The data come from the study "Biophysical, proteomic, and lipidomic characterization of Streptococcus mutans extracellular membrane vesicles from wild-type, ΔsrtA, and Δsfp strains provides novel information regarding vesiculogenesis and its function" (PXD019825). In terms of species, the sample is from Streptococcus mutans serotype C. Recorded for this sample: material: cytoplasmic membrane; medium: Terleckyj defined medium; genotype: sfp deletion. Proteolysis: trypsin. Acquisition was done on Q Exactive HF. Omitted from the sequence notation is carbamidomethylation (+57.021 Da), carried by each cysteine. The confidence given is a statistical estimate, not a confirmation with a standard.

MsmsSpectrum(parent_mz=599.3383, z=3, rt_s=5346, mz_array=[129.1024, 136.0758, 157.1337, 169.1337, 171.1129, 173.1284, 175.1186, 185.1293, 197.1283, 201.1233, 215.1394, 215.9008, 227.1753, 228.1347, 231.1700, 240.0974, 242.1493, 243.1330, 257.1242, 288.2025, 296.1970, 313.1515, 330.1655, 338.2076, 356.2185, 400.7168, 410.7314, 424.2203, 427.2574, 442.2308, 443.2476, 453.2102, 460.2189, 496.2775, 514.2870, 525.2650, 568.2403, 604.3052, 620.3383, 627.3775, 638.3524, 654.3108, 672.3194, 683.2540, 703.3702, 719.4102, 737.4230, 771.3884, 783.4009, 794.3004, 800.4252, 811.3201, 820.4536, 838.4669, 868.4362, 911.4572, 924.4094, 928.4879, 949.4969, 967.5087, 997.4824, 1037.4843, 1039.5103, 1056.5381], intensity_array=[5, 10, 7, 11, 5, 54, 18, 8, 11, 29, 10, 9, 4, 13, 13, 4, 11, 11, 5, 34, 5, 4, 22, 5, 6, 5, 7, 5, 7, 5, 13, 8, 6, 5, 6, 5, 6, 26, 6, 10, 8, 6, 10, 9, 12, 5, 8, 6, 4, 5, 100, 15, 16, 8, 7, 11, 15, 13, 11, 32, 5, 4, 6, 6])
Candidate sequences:
#1 SLEIIALQQPVSNDLR - very likely, 90%
Formula: C78H134N22O26
Monoisotopic mass: 1794.9840 Da
Mass error: +5.1 ppm
Matched intensity: 61%
Cleavages seen: 11 of 15
From protein: Phosphate-specific transport system accessory protein PhoU (phoU, A0AAX1K416)
Taxon: Streptococcus mutans
Identified fragments:
internal IA-CO	157.1337
internal PV-CO	169.1337
a(2)	173.1284
y(1)	175.1186
internal IA	185.1293
internal PV	197.1283
b(2)	201.1233
internal LE-CO	215.1394
internal II	227.1753
internal LQ	242.1493
internal LE	243.1330
internal QQ	257.1242
y(2)	288.2025
b(3)	330.1655
internal LEI-H2O	338.2076
internal LEI	356.2185
y(7)^2	400.7168
internal EIIA	427.2574
b(4)	443.2476
y(5)	604.3052
b(6)	627.3775
y(6)	703.3702
y(7)-NH3	783.4009
y(7)	800.4252
y(8)-NH3	911.4572
y(8)	928.4879
y(9)-NH3	1039.5103
y(9)	1056.5381
Probably mixed in: GGLAPTNFLIQDDYDR/3 at m/z 598.96, with b(3) 228.1347, y(3) 453.2102, y(6) 811.3201, y(7) 924.4094, y(8) 1037.4843